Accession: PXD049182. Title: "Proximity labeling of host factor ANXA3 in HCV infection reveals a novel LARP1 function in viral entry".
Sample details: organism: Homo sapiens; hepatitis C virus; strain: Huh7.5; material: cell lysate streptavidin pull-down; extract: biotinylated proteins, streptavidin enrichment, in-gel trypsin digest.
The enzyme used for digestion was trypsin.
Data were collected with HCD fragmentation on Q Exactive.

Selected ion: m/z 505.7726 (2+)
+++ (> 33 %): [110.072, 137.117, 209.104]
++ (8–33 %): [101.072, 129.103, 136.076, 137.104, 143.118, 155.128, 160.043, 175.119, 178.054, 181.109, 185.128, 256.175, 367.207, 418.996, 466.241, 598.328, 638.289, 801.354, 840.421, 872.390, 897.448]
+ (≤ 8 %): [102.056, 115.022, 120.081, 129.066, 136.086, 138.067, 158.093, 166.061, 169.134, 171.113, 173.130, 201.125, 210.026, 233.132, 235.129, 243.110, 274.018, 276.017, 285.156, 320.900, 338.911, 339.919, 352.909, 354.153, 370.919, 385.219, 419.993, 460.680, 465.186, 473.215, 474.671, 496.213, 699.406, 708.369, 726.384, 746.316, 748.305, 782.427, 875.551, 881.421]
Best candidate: LGNQNVETK(+8.01)
Probability correct: 0.99
Mods: a heavy SILAC label on K9 | Chemical formula: C35[13C]6H71N11[15N]2O16 | Bond coverage: 7 of 8 | Source protein: m-AAA protease-interacting protein 1, mitochondrial (MAIP1, Q8WWC4) | Location: 250-258 | Precursor neutral mass: 1009.531 Da | Order taken from the database: N5-V6
Annotation:
y1-H2O: 137.117
y1: 155.128
y8: 897.448
y2: 256.175
y3-H2O: 367.207
y5: 598.328
y7: 840.421
imm(Q): 101.072
a2: 143.118
b2: 171.113
imm(E): 102.056
y6: 726.384
y3: 385.219
b3: 285.156
y6-H2O: 708.369